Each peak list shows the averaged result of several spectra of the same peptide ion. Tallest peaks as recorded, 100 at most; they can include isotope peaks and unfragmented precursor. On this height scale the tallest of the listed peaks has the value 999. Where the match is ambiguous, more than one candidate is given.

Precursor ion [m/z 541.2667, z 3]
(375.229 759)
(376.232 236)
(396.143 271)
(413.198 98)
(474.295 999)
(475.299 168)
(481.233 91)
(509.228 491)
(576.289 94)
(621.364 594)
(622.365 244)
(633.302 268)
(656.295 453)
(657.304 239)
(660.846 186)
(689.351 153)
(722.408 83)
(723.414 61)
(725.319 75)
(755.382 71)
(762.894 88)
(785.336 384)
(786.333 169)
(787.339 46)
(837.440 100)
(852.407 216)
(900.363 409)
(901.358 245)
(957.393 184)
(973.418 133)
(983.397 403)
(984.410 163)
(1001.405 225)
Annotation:
mz,ion
375.229,y3
474.295,y4
621.364,y5
722.408,y6
837.440,y7
396.143,b3
509.228,b4
656.295,b5
785.336,b6
900.363,b7
1001.405,b8
983.397,b8-H2O
481.233,a4
973.418,a8
376.232,y3 isotope
475.299,y4 isotope
622.365,y5 isotope
657.304,b5 isotope
723.414,y6 isotope
786.333,b6 isotope
787.339,b6 2nd isotope
901.358,b7 isotope
984.410,b8-H2O isotope
Suggested sequence: [Acetyl]-SEHLFEDTFVVTR
Assignment confidence: confident, 99%
Formula: C73H108N18O24 | Explained intensity: 83% | Bond coverage: 8 of 12

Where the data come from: In terms of species, the sample is from Zea mays. The experiment used CID for fragmentation.